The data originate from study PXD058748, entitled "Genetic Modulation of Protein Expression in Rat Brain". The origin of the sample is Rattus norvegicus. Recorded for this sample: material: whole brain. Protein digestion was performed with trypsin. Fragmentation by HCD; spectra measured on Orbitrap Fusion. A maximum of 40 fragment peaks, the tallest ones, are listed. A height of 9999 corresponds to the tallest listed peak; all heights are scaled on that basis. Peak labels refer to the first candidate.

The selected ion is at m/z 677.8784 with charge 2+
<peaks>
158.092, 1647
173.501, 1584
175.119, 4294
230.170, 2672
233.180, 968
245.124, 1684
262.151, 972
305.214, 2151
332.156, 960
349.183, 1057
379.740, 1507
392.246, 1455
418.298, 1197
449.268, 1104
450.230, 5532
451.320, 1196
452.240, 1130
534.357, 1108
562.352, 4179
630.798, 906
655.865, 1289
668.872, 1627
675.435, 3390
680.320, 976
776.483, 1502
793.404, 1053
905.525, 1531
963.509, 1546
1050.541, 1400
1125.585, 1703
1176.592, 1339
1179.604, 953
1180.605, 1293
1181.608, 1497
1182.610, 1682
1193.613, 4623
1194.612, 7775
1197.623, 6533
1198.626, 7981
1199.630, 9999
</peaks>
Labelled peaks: y1-NH3 = 158.09; y1 = 175.12; y2-NH3 = 245.12; y2 = 262.15; tag ion = 305.21; y3-NH3 = 332.16; y3 = 349.18; b1 = 392.25; b2 = 449.27; y4 = 450.23; a3 = 534.36; b3 = 562.35; prec-H2O²⁺ = 668.87; b4 = 675.44; y6 = 680.32; b5 = 776.48; y7 = 793.40; b6 = 905.53; y9 = 963.51
Top candidate: (tmtpro)-SGLLTETSSR - firm, 99%
Precursor mass error: -0.1 ppm
Backbone bonds with an ion: 9 of 9
Precursor neutral mass: 1353.742 Da